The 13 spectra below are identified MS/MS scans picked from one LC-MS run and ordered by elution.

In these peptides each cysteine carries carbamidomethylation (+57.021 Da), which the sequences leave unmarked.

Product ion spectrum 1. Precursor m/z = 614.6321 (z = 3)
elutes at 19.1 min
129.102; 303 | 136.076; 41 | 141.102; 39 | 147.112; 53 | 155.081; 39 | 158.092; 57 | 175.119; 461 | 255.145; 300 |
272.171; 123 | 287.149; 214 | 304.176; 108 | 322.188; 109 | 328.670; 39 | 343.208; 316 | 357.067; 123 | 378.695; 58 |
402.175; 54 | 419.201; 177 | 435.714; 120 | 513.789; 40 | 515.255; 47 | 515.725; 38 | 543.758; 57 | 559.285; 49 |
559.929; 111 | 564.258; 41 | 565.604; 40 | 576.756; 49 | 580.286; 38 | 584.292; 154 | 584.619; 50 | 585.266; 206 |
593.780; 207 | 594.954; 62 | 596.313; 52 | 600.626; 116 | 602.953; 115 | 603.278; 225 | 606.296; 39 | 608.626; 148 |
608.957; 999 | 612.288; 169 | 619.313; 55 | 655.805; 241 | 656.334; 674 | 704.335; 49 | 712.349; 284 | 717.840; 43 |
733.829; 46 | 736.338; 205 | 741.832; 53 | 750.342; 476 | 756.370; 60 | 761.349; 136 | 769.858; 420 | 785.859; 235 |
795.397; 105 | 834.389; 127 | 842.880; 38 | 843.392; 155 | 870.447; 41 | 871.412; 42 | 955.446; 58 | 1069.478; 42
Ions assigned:
175.119 y(1) +R
272.171 y(2) +P
343.208 y(3) +A
559.285 y(5) +SE
656.334 y(6) +P
328.670 y(6)++
543.758 y(9)++ +NCR
612.288 y(10)++ +H
655.805 y(11)++ +S
712.349 y(12)++ +L
769.858 y(13)++ +D
565.604 y(14)+++ +R
304.176 b(2) +FR
419.201 b(3) +D
619.313 b(5) +LS
756.370 b(6) +H
378.695 b(6)++
435.714 b(7)++ +N
515.725 b(8)++ +C
593.780 b(9)++ +R
750.342 b(12)++ +PSE
785.859 b(13)++ +A
834.389 b(14)++ +P
158.092 y(1)-NH3
255.145 y(2)-NH3
955.446 y(8)-NH3
1069.478 y(9)-NH3
603.278 y(10)-H2O++
761.349 y(13)-NH3++
287.149 b(2)-NH3
402.175 b(3)-NH3
515.255 b(4)-NH3
585.266 b(9)-NH3++
741.832 b(12)-NH3++
608.626 precursor-H2O+++
608.957 precursor-NH3+++
Best candidate: FRDLSHNCRPSEAPR
Assignment confidence: confident
Modifications: only the fixed ones
Mass error: -0.3 ppm
Intensity explained: 75%
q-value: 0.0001

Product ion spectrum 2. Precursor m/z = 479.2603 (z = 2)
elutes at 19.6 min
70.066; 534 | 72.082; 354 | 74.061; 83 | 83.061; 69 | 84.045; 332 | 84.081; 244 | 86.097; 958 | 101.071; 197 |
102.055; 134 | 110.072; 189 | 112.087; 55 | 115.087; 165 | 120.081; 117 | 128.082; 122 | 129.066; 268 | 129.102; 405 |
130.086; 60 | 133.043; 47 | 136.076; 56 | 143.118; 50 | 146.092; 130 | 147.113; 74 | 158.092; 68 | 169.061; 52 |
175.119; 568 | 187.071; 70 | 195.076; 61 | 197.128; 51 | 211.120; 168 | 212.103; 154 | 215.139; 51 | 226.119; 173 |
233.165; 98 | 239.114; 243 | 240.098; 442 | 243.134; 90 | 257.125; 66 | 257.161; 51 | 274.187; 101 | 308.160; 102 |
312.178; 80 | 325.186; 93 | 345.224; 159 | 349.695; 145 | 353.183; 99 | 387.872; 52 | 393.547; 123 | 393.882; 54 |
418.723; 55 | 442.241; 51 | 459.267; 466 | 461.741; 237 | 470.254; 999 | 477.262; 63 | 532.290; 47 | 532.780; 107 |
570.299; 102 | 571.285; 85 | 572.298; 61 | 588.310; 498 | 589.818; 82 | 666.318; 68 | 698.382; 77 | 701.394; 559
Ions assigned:
175.119 y(1) +R
274.187 y(2) +V
345.224 y(3) +A
459.267 y(4) +N
588.310 y(5) +E
701.394 y(6) +L
257.125 b(2) +QQ
158.092 y(1)-NH3
257.161 y(2)-NH3
442.241 y(4)-NH3
570.299 y(5)-H2O
571.285 y(5)-NH3
239.114 b(2)-H2O
240.098 b(2)-NH3
353.183 b(3)-NH3
666.318 b(6)-H2O
101.071 a(1)
470.254 precursor-H2O++
215.139 int LE-CO
243.134 int LE
72.082 immonium V
84.045 immonium E-H2O
86.097 immonium L/I
102.055 immonium E
112.087 immonium R-NH3
Best candidate: QQLENAVR
Assignment confidence: confident
Modifications: none
Mass error: +2.2 ppm
Intensity explained: 59%
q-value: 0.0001

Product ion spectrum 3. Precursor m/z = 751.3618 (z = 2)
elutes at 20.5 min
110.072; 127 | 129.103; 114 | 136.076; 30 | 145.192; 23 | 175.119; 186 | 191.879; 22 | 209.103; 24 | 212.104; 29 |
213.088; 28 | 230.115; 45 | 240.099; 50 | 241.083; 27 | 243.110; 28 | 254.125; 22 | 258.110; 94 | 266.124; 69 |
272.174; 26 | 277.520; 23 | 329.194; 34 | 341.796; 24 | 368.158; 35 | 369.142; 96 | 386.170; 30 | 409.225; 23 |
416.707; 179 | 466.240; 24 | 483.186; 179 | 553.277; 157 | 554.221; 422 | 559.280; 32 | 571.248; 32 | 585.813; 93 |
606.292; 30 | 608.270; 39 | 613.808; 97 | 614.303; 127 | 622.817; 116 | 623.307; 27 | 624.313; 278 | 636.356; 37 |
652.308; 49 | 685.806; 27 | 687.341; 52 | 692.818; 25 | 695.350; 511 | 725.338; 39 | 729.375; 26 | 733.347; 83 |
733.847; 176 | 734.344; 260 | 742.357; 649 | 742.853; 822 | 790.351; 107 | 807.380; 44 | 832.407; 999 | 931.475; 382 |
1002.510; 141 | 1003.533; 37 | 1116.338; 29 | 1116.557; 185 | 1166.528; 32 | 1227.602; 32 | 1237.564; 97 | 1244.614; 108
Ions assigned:
175.119 y(1) +R
409.225 y(3) +YA
466.240 y(4) +G
553.277 y(5) +S
624.313 y(6) +A
695.350 y(7) +A
832.407 y(8) +H
416.707 y(8)++
931.475 y(9) +V
1002.510 y(10) +A
1116.557 y(11) +N
1244.614 y(12) +Q
622.817 y(12)++
687.341 y(13)++ +E
258.110 b(2) +QE
386.170 b(3) +Q
571.248 b(5) +NA
807.380 b(7) +VH
606.292 y(6)-H2O
1227.602 y(12)-NH3
613.808 y(12)-H2O++
614.303 y(12)-NH3++
240.099 b(2)-H2O
241.083 b(2)-NH3
368.158 b(3)-H2O
369.142 b(3)-NH3
483.186 b(4)-NH3
554.221 b(5)-NH3
652.308 b(6)-H2O
790.351 b(7)-NH3
230.115 a(2)
742.357 precursor-H2O++
742.853 precursor-NH3++
209.103 int HA
243.110 int QN
110.072 immonium H
136.076 immonium Y
Best candidate: QEQNAVHAASGYAR
Assignment confidence: confident
Modifications: none
Mass error: +1.4 ppm
Intensity explained: 82%
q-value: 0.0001

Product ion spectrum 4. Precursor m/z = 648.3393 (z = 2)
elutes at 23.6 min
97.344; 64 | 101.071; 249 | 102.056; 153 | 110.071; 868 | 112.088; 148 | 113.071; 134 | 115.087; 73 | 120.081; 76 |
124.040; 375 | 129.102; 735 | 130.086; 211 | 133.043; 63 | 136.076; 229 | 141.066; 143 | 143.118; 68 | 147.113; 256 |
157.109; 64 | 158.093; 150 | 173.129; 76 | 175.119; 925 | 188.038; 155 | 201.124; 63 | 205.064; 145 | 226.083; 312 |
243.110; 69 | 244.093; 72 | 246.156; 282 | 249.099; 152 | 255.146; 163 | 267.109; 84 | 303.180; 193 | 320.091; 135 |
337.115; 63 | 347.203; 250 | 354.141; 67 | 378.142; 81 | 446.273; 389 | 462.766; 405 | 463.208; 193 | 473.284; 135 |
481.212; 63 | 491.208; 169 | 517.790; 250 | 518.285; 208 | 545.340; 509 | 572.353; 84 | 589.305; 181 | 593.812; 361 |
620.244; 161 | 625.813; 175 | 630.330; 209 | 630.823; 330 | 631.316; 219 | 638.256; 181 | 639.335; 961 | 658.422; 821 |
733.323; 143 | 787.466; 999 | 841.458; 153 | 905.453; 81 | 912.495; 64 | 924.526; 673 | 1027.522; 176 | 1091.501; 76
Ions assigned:
175.119 y(1) +R
246.156 y(2) +A
347.203 y(3) +T
446.273 y(4) +V
545.340 y(5) +V
658.422 y(6) +L
787.466 y(7) +E
924.526 y(8) +H
462.766 y(8)++
244.093 b(2) +EN
638.256 b(5) +QHE
157.109 y(1)-H2O
158.093 y(1)-NH3
517.790 y(9)-H2O++
518.285 y(9)-NH3++
226.083 b(2)-H2O
354.141 b(3)-H2O
620.244 b(5)-H2O
733.323 b(6)-H2O
102.056 a(1)
639.335 precursor-H2O++
173.129 int VT-CO
201.124 int VT
243.110 int NQ
249.099 int HE-H2O
267.109 int HE
101.071 immonium Q
110.071 immonium H
112.088 immonium R-NH3
Best candidate: ENQHELVVTAR
Assignment confidence: confident
Modifications: none
Mass error: +0.8 ppm
Intensity explained: 62%
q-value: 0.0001

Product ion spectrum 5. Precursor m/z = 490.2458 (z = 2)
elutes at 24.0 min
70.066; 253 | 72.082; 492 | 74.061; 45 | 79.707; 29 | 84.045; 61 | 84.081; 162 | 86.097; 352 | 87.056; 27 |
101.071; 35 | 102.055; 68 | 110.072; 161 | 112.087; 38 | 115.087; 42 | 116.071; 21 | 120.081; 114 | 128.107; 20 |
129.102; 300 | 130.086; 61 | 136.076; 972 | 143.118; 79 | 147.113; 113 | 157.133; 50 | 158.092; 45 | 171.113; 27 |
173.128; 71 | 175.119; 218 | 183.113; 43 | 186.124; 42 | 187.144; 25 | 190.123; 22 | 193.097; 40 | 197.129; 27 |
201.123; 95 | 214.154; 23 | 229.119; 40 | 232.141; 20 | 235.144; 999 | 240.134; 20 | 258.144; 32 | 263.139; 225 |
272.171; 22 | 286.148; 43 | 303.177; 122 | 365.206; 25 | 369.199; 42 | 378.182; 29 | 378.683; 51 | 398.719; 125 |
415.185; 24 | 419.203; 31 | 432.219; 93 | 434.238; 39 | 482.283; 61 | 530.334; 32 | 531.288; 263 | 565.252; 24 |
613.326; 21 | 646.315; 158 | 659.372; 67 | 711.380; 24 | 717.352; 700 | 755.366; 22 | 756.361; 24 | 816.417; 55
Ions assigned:
175.119 y(1) +R
232.141 y(2) +G
303.177 y(3) +A
432.219 y(4) +E
531.288 y(5) +V
646.315 y(6) +D
717.352 y(7) +A
816.417 y(8) +V
263.139 b(2) +YV
158.092 y(1)-NH3
286.148 y(3)-NH3
235.144 a(2)
143.118 int VA-CO
171.113 int VA
201.123 int VE-CO
229.119 int VE
415.185 int ADVE
72.082 immonium V
84.045 immonium E-H2O
102.055 immonium E
112.087 immonium R-NH3
136.076 immonium Y
Best candidate: YVADVEAGR
Assignment confidence: confident
Modifications: none
Mass error: -0.0 ppm
Intensity explained: 64%
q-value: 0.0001
Likely interfering peptide: ARHEFNPMLGHR (3+, m/z 488.91): b(3) 365.206, y(3) 369.199, y(4) 482.283, y(5) 613.326

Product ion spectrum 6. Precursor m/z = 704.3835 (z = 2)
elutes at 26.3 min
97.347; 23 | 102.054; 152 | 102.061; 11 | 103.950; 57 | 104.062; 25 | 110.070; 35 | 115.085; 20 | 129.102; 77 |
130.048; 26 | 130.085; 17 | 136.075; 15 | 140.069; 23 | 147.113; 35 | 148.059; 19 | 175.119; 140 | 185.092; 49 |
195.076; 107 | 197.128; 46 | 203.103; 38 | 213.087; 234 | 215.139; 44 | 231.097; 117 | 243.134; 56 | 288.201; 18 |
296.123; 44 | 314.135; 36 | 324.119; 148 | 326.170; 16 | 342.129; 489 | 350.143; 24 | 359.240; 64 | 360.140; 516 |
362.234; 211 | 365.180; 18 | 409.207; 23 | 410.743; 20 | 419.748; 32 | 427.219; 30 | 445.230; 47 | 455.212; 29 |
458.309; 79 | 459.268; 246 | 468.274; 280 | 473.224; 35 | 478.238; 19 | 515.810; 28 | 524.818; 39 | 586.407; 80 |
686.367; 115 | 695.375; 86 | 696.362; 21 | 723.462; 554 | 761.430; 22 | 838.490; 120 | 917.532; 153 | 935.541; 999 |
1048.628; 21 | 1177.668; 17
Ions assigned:
175.119 y(1) +R
288.201 y(2) +I
359.240 y(3) +A
458.309 y(4) +V
586.407 y(5) +K
723.462 y(6) +H
362.234 y(6)++
838.490 y(7) +D
419.748 y(7)++
935.541 y(8) +P
468.274 y(8)++
1048.628 y(9) +I
524.818 y(9)++
1177.668 y(10) +E
231.097 b(2) +ET
360.140 b(3) +E
473.224 b(4) +I
410.743 y(7)-H2O++
917.532 y(8)-H2O
459.268 y(8)-H2O++
515.810 y(9)-H2O++
213.087 b(2)-H2O
342.129 b(3)-H2O
455.212 b(4)-H2O
102.054 a(1)
203.103 a(2)
445.230 a(4)
695.375 precursor-H2O++
215.139 int EI-CO
243.134 int EI
326.170 int IPD
350.143 int PDH
478.238 int PDHK
110.070 immonium H
Best candidate: ETEIPDHKVAIR
Assignment confidence: confident
Modifications: none
Mass error: +0.5 ppm
Intensity explained: 83%
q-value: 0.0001

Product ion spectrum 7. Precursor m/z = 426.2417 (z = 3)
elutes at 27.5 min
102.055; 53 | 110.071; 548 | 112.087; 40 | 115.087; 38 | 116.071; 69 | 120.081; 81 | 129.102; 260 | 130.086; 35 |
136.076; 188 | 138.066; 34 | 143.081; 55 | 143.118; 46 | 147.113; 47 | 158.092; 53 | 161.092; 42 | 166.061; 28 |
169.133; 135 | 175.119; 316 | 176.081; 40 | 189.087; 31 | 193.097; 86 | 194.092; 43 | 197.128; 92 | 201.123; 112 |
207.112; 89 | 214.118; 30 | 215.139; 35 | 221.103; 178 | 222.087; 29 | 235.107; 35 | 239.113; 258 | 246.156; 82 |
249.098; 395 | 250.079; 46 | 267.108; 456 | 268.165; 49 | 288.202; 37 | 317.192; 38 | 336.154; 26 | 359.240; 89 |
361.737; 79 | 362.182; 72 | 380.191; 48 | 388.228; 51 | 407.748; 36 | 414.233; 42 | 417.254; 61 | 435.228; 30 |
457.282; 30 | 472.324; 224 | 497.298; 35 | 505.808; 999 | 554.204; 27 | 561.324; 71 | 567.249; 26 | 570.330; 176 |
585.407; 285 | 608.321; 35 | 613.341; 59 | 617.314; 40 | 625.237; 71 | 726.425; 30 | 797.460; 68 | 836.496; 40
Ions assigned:
175.119 y(1) +R
407.748 y(7)++
457.282 y(8)++ +V
505.808 y(9)++ +P
570.330 y(10)++ +E
267.108 b(2) +HE
158.092 y(1)-NH3
613.341 y(5)-NH3
726.425 y(6)-NH3
797.460 y(7)-NH3
497.298 y(9)-NH3++
561.324 y(10)-H2O++
249.098 b(2)-H2O
239.113 a(2)
169.133 int PV-CO
197.128 int PV
268.165 int PVA
102.055 immonium E
110.071 immonium H
112.087 immonium R-NH3
Best candidate: HEPVAIGRLER
Assignment confidence: confident
Modifications: none
Mass error: -1.2 ppm
Intensity explained: 56%
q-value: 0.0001

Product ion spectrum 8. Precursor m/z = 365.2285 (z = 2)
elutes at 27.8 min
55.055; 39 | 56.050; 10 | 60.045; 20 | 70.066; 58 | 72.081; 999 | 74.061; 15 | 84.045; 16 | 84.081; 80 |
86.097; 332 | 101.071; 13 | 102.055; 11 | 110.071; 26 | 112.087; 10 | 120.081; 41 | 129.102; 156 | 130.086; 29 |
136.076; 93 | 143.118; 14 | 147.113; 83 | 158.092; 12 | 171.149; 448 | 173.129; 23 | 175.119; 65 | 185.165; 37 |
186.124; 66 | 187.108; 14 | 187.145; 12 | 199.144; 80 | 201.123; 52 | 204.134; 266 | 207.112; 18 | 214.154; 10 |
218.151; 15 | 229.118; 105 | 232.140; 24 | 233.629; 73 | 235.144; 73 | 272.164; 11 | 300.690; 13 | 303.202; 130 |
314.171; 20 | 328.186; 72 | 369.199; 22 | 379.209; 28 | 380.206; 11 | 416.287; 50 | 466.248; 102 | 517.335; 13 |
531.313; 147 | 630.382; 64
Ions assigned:
147.113 y(1) +K
204.134 y(2) +G
303.202 y(3) +V
416.287 y(4) +L
531.313 y(5) +D
630.382 y(6) +V
199.144 b(2) +VV
314.171 b(3) +D
129.102 y(1)-H2O
130.086 y(1)-NH3
186.124 y(2)-H2O
187.108 y(2)-NH3
171.149 a(2)
201.123 int DL-CO
229.118 int DL
328.186 int VDL
72.081 immonium V
84.081 immonium K-NH3
86.097 immonium L/I
Best candidate: VVDLVGK
Assignment confidence: confident
Modifications: none
Mass error: -1.1 ppm
Intensity explained: 77%
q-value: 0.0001

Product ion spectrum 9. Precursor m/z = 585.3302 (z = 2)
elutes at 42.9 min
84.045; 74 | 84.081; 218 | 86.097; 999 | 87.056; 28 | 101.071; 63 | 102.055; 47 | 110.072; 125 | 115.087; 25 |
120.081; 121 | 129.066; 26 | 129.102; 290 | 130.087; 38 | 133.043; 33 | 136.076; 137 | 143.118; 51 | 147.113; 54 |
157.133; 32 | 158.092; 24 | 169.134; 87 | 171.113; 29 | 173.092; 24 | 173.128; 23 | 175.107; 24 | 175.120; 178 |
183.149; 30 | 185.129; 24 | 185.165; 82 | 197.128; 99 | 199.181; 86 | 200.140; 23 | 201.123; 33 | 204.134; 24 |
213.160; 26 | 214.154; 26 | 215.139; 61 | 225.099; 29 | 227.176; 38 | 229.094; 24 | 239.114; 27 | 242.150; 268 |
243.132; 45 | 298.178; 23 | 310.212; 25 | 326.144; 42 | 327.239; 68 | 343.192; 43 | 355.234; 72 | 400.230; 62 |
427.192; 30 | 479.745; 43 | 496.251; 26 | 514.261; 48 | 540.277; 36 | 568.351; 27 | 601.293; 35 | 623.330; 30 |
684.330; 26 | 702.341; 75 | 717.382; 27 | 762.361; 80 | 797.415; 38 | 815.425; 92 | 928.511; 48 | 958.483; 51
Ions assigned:
175.107 y(2) +GV
514.261 y(5) +HTT
601.293 y(6) +S
702.341 y(7) +T
815.425 y(8) +L
928.511 y(9) +I
129.066 b(2) +AG
242.150 b(3) +I
355.234 b(4) +I
496.251 y(5)-H2O
684.330 y(7)-H2O
797.415 y(8)-H2O
101.071 a(2)
214.154 a(3)
327.239 a(4)
143.118 int GI-CO
171.113 int GI
197.128 int LT-H2O
199.181 int II-CO
215.139 int LT
225.099 int SH
227.176 int II
239.114 int HT
326.144 int TSH
427.192 int TSHT
86.097 immonium L/I
110.072 immonium H
Best candidate: AGIILTSHTTGV
Assignment confidence: confident
Modifications: none
Mass error: +0.6 ppm
Intensity explained: 54%
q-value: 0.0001

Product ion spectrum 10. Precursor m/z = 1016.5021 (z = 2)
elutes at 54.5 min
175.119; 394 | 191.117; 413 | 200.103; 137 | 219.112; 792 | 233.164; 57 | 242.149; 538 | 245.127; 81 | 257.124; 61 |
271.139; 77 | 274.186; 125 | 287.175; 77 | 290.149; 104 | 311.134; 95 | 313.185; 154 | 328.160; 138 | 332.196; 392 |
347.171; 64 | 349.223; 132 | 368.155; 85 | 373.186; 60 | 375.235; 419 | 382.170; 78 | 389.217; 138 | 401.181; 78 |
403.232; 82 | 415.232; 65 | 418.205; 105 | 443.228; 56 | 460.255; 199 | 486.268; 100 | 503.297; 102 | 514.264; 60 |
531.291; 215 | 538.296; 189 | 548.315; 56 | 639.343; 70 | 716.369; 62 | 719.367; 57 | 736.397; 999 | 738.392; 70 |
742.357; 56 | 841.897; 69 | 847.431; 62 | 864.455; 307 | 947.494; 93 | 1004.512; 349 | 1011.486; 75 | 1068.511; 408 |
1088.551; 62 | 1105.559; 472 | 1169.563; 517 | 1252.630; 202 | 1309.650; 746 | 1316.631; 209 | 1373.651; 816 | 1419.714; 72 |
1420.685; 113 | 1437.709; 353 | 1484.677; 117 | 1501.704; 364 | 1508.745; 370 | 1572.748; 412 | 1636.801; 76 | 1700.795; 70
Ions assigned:
175.119 y(1) +R
274.186 y(2) +V
375.235 y(3) +T
538.296 y(4) +Y
639.343 y(5) +T
736.397 y(6) +P
864.455 y(7) +Q
1011.486 y(8) +M[+15.9949]
1068.511 y(9) +G
1169.563 y(10) +T
1316.631 y(11) +F
1373.651 y(12) +G
1501.704 y(13) +Q
1572.748 y(14) +A
1700.795 y(15) +Q
219.112 b(2) +AF
332.196 b(3) +L
460.255 b(4) +Q
531.291 b(5) +A
716.369 b(7) +QG
719.367 y(6)-NH3
847.431 y(7)-NH3
947.494 y(8)-CH4SO
1004.512 y(9)-CH4SO
1105.559 y(10)-CH4SO
1252.630 y(11)-CH4SO
1309.650 y(12)-CH4SO
1437.709 y(13)-CH4SO
1484.677 y(13)-NH3
742.357 y(13)-H2O++
1508.745 y(14)-CH4SO
1636.801 y(15)-CH4SO
841.897 y(15)-H2O++
443.228 b(4)-NH3
514.264 b(5)-NH3
191.117 a(2)
503.297 a(5)
200.103 int QA
242.149 int LQ
257.124 int AQG
313.185 int LQA
328.160 int QAQ
389.217 int FLQ
Best candidate: AFLQAQGFTGM[+15.9949]QPTYTVR
Assignment confidence: confident
Modifications: oxidation on M11
Mass error: +0.6 ppm
Intensity explained: 87%
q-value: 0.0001

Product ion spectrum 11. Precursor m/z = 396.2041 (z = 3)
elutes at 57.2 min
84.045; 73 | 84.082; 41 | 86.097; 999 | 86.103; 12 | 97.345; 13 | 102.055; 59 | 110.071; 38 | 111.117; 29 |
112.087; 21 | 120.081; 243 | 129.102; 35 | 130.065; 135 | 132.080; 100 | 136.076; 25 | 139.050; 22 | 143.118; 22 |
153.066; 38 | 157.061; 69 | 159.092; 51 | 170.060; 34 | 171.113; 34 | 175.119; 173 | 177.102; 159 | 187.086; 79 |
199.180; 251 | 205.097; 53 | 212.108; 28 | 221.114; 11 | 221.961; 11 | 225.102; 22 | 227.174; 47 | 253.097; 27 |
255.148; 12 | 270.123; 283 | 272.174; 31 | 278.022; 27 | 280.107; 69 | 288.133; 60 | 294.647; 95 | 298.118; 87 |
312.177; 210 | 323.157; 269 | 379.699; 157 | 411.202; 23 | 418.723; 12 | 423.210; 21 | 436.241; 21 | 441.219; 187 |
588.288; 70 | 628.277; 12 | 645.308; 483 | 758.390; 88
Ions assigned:
175.119 y(1) +R
312.177 y(2) +H
441.219 y(3) +E
221.114 y(3)++
588.288 y(4) +F
294.647 y(4)++
645.308 y(5) +G
323.157 y(5)++
758.390 y(6) +L
379.699 y(6)++
436.241 y(7)++ +L
423.210 y(3)-H2O
212.108 y(3)-H2O++
628.277 y(5)-NH3
298.118 b(2)-H2O
411.202 b(3)-H2O
102.055 a(1)
288.133 a(2)
143.118 int LG-CO
171.113 int LG
177.102 int GF-CO
199.180 int LL-CO
205.097 int GF
227.174 int LL
84.045 immonium E-H2O
86.097 immonium L/I
110.071 immonium H
112.087 immonium R-NH3
120.081 immonium F
159.092 immonium W
Best candidate: EWLLGFEHR
Assignment confidence: confident
Modifications: none
Mass error: -2.2 ppm
Intensity explained: 78%
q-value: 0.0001

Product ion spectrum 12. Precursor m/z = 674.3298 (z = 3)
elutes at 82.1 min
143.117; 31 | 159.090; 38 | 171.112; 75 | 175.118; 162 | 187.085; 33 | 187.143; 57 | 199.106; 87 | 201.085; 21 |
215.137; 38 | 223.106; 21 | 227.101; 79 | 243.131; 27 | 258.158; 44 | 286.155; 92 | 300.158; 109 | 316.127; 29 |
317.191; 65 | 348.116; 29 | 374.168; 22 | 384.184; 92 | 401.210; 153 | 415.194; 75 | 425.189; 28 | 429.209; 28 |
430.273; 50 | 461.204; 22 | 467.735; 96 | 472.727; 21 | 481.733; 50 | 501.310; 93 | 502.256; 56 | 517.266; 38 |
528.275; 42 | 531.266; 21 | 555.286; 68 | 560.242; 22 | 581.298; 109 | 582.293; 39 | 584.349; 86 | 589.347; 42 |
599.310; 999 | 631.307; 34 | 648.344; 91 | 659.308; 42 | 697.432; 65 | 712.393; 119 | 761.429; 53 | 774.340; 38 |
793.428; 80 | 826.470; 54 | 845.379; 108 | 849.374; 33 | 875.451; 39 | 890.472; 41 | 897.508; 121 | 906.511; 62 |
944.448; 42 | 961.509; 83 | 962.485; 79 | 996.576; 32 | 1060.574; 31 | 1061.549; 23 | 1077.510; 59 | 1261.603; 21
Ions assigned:
175.118 y(1) +R
401.210 y(3) +PE
502.256 y(4) +T
599.310 y(5) +P
300.158 y(5)++
712.393 y(6) +I
875.451 y(7) +Y
962.485 y(8) +S
1077.510 y(9) +D
286.155 b(2) +VW
415.194 b(3) +E
528.275 b(4) +L
774.340 b(6) +MD
845.379 b(7) +A
944.448 b(8) +V
384.184 y(3)-NH3
581.298 y(5)-H2O
258.158 a(2)
143.117 int AV-CO
171.112 int AV
199.106 int PT
215.137 int EL-CO
243.131 int EL
316.127 int WE
429.209 int WEL
159.090 immonium W
Best candidate: VWELMDAVDSYIPTPER
Assignment confidence: confident
Modifications: none
Mass error: +3.2 ppm
Intensity explained: 60%
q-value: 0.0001
Likely interfering peptide: PEFKAM[+15.9949]ELVAELM[+15.9949]AIAAR (3+, m/z 674.69): b(2) 227.101, y(3) 317.191, b(3) 374.168, y(4) 430.273, y(5) 501.310, y(6) 648.344, y(7) 761.429, b(7) 849.374, y(8) 890.472, y(9) 961.509, y(10) 1060.574, b(11) 1261.603

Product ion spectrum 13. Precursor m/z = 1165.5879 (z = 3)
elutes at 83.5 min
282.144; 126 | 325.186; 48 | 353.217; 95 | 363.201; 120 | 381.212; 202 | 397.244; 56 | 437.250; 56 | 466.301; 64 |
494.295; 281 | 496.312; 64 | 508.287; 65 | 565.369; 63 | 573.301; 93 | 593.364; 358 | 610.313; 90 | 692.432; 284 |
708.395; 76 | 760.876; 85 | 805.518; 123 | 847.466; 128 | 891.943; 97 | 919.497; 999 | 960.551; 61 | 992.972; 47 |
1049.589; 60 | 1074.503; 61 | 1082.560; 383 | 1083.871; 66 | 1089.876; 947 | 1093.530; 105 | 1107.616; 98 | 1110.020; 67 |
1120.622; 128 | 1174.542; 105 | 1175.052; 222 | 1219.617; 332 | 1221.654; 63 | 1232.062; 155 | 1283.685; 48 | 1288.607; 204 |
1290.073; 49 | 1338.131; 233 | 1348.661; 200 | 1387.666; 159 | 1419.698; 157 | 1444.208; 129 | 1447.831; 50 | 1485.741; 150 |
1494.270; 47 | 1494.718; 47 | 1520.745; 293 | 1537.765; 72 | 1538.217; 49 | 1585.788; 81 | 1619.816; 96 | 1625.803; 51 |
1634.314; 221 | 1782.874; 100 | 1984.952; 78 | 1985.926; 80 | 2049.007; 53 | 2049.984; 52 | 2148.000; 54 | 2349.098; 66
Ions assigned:
437.250 y(3) +YVR
508.287 y(4) +A
919.497 y(8)
1082.560 y(9) +Y
1219.617 y(10) +H
610.313 y(10)++
1348.661 y(11) +E
1419.698 y(12) +A
1520.745 y(13) +T
760.876 y(13)++
1619.816 y(14) +V
1782.874 y(15) +Y
891.943 y(15)++
1984.952 y(17) +SD
992.972 y(17)++
2148.000 y(18) +Y
1074.503 y(18)++
1110.020 y(19)++ +A
1174.542 y(20)++ +E
1232.062 y(21)++ +D
1338.131 y(23)++ +VL
1387.666 y(24)++ +V
1444.208 y(25)++ +L
1585.788 y(28)++ +PSV
1634.314 y(29)++ +P
1089.876 y(29)+++
325.186 b(3) +QVP
1625.803 y(29)-NH3++
282.144 int PPS
381.212 int VPPS
397.244 int PSVL
494.295 int PPSVL
496.312 int PSVLV
593.364 int PPSVLV
1175.052 y(20)++ isotope
Best candidate: QVPPSVLVVLDEAYSDYVTAEHYPNSLAYVR
Assignment confidence: confident
Modifications: none
Mass error: +0.4 ppm
Intensity explained: 72%
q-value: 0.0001

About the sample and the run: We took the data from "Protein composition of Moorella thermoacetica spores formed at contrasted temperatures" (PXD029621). Species sampled: Moorella thermoacetica ATCC 39073. Conditions of this sample: strain: ATCC 39073; material: spores; treatment: sporulation at 55 °C; medium: meat liver agar; extract: total spore protein extract. Digestion protease: trypsin. The instrument was Exactive Plus, and the fragmentation method was HCD.